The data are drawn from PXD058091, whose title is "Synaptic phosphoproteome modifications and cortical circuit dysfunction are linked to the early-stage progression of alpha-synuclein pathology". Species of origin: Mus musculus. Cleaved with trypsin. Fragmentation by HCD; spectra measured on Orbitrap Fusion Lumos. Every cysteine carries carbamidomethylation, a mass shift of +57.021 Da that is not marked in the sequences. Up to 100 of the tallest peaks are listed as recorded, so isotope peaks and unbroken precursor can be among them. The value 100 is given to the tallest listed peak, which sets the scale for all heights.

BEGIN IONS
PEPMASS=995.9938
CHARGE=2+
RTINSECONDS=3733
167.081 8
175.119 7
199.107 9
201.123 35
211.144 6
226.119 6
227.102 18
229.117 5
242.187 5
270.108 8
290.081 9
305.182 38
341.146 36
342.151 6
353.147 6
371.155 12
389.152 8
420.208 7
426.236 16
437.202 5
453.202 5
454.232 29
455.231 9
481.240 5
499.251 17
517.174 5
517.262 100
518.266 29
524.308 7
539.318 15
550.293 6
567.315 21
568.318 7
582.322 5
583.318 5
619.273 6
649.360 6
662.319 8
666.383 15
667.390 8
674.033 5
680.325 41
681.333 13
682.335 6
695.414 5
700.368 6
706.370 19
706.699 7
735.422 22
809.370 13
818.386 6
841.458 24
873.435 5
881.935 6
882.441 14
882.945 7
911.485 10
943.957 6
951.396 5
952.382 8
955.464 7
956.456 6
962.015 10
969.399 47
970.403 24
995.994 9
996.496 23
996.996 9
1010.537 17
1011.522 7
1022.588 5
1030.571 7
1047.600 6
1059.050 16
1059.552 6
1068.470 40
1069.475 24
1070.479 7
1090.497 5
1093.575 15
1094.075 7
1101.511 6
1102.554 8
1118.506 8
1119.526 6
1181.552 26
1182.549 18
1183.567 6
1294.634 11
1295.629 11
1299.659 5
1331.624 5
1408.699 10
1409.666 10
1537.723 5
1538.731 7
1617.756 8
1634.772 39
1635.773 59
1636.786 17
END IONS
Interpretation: DIKPENLLVCEYPDGTK
Confidence: 99%
Theoretical neutral mass: 1989.9717 Da; Precursor error: +0.7 ppm; Intensity explained: 65%; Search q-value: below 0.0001; Source protein: Serine/threonine-protein kinase DCLK2 (Dclk2, Q6PGN3); Protein's organism: Mus musculus; Precursor neutral mass: 1989.973 Da; Order not shown by the fragments: D1-I2, E5-N6, G15-K17
Explained peaks:
| m/z | ion |
|---|---|
| 305.182 | y3 |
| 420.208 | y4 |
| 517.262 | y5 |
| 680.325 | y6 |
| 809.370 | y7 |
| 969.399 | y8 |
| 1068.470 | y9 |
| 1181.552 | y10 |
| 1294.634 | y11 |
| 1537.723 | y13 |
| 1634.772 | y14 |
| 881.935 | y15^2+ |
| 229.117 | b2 |
| 1022.588 | b9 |
| 499.251 | y5-H2O |
| 662.319 | y6-H2O |
| 951.396 | y8-H2O |
| 1617.756 | y14-NH3 |
| 201.123 | a2 |
| 995.994 | parent^2+ |
| 199.107 | internal PE-CO |
| 227.102 | internal PE |
| 242.187 | internal IK |
| 270.108 | internal PDG |
| 290.081 | internal CE |
| 341.146 | internal PEN |
| 371.155 | internal PDGT |
| 389.152 | internal VCE |
| 454.232 | internal PENL |
| 567.315 | internal PENLL |
| 666.383 | internal PENLLV |
| 342.151 | internal PEN M+1 |
| 455.231 | internal PENL M+1 |
| 518.266 | y5 M+1 |
| 568.318 | internal PENLL M+1 |
| 667.390 | internal PENLLV M+1 |
| 681.333 | y6 M+1 |
| 682.335 | y6 M+2 |
| 970.403 | y8 M+1 |
| 1069.475 | y9 M+1 |
| 1070.479 | y9 M+2 |
| 1182.549 | y10 M+1 |
| 1295.629 | y11 M+1 |
| 1538.731 | y13 M+1 |
| 1635.773 | y14 M+1 |
| 1636.786 | y14 M+2 |